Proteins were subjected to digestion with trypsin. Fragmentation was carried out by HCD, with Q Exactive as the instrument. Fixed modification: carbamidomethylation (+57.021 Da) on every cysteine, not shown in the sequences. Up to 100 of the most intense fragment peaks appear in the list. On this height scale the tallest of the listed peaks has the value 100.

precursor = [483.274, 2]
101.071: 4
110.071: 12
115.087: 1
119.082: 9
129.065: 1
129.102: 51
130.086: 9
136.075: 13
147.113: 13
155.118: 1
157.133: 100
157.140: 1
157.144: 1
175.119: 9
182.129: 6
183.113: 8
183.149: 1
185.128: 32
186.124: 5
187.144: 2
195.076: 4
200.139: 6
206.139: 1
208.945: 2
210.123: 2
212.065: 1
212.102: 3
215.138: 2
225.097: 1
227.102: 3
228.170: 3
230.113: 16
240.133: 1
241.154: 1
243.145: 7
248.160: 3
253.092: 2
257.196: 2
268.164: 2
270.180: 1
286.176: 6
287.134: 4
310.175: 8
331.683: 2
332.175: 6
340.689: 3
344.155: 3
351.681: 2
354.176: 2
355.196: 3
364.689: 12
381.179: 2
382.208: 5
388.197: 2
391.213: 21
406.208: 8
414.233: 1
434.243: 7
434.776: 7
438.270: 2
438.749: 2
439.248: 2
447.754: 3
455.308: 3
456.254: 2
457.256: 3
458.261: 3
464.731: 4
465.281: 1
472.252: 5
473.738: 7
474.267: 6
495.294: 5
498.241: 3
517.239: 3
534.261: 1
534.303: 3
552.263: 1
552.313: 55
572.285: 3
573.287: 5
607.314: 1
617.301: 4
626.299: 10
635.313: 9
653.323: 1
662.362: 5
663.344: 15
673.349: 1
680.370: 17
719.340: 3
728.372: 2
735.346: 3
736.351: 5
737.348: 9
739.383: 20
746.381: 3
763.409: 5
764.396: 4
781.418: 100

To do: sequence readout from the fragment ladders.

At charge 2+, a precursor m/z of 483.274 gives a neutral mass of 964.533 Da.

y series, read from the C-terminus, beginning at water plus a proton (19.018):
y1 147.113: +128.095 = K
y2 310.175: +163.062 = Y
y3 438.270: +128.095 = K
y4 495.294: +57.024 = G
y5 552.313: +57.019 = G
y6 680.370: +128.057 = Q
y7 781.418: +101.048 = T
Subtracting the last y ion from MH+: 184.12 = maybe A + L/I; order not shown

Start at 1.007 (a proton) and follow the b series from the N-terminus:
b2 185.128: +184.121 = maybe A + L/I; order not shown
b3 286.176: +101.048 = T
b4 414.233: +128.057 = Q

So far the sequence reads <184.121>TQGGKYK, with masses in place of the unread parts.

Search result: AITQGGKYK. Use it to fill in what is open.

AI accounts for the 184.121 gap (calc. 184.121).
Peptide mass: 964.534 Da (calculated).

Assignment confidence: confident
Peak assignments: y1 147.113, y2 310.175, y3 438.270, y4 495.294, y5 552.313, y6 680.370, y6^2 340.689, y7 781.418, y7^2 391.213, y8^2 447.754, b2 185.128, b3 286.176, b4 414.233, y1-H2O 129.102, y1-NH3 130.086, y6-NH3 663.344, y6-NH3^2 332.175, y7-H2O 763.409, y7-NH3 764.396, y7-H2O^2 382.208, y8-H2O^2 438.749, b3-H2O 268.164, a2 157.133, precursor-H2O^2 474.267, int. GK 186.124, int. IT-CO 187.144, int. TQ-H2O 212.102, int. IT 215.138, int. TQ 230.113, int. GGK 243.145, int. TQG 287.134, int. TQGG 344.155, int. GGKY 406.208, Q immonium 101.071, Y immonium 136.075, y8-H2O^2+i 439.248